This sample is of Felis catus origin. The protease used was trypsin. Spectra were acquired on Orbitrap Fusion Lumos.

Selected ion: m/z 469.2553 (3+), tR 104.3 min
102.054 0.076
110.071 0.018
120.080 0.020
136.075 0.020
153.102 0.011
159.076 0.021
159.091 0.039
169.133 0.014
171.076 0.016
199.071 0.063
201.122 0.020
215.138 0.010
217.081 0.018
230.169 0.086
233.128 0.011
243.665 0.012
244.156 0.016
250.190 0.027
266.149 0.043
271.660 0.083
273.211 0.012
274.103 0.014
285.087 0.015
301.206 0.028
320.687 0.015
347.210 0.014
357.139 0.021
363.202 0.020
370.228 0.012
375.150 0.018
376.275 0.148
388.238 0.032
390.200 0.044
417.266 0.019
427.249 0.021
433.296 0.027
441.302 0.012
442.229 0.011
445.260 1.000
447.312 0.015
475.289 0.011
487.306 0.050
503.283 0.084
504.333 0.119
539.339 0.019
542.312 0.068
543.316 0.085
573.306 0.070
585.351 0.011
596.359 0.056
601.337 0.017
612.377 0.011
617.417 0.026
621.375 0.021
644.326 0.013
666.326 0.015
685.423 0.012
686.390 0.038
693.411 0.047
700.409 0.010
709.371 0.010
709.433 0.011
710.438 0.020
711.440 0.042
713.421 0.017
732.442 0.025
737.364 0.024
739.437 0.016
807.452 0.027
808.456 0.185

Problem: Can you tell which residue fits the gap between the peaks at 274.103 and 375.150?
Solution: The residue matching the gap of 101.047 is threonine (T), residue mass 101.048.

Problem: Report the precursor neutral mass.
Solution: Taking the proton mass 1.00728 off the m/z and then multiplying by 3 gives 1404.744 Da.

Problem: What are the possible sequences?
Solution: SADTLWDIQK(tmt) (0.99)

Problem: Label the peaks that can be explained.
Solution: 159.076 b2, 159.091 Imm-W, 230.169 tag ion, 244.156 y2-NH3++, 274.103 b3, 357.139 b4-H2O, 375.150 b4, 376.275 y1, 487.306 y2-NH3, 504.333 y2, 617.417 y3, 732.442 y4